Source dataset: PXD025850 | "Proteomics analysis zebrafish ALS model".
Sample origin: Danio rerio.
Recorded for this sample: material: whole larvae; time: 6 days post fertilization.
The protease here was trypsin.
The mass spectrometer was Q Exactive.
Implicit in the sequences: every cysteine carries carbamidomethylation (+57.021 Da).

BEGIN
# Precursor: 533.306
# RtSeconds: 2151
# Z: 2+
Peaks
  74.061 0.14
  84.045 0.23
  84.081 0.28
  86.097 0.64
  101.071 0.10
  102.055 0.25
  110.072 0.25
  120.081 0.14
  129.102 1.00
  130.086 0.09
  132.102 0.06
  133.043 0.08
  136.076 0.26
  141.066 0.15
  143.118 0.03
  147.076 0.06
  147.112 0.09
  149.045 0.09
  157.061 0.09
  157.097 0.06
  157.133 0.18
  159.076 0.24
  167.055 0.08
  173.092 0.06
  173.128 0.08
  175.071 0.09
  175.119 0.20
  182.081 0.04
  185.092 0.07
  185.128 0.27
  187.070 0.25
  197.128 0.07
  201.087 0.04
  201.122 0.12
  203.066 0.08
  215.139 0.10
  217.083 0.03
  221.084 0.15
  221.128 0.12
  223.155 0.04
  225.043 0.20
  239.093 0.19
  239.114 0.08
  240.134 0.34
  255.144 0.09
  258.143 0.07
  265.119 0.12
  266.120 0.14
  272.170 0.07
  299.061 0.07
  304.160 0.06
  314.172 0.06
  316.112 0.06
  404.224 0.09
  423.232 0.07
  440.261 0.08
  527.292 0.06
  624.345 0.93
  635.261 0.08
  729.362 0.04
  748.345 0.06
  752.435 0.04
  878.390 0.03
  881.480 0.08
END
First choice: IAEKPSPPAR
Probability correct: 98%
Alternative assignments: none in contention
Elemental formula: C47H80N14O14; Calculated mass: 1064.5978 Da; Cleavages seen: 6 of 9; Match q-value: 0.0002; Protein match: Titin isoform X1 (ttn.1, A0AC58GHJ4); Measured neutral mass: 1064.597 Da; Order not shown by the fragments: I1-A2, P7-A9
Peak assignments:
E-H2O immonium: 84.045
K-NH3 immonium: 84.081
L/I immonium: 86.097
E immonium: 102.055
a2: 157.133
y1: 175.119
b2: 185.128
y5-H2O^2+: 255.144
y6-NH3^2+: 304.160
b3: 314.172
y4-NH3: 423.232
y4: 440.261
y5: 527.292
y6: 624.345
y7: 752.435
y8: 881.480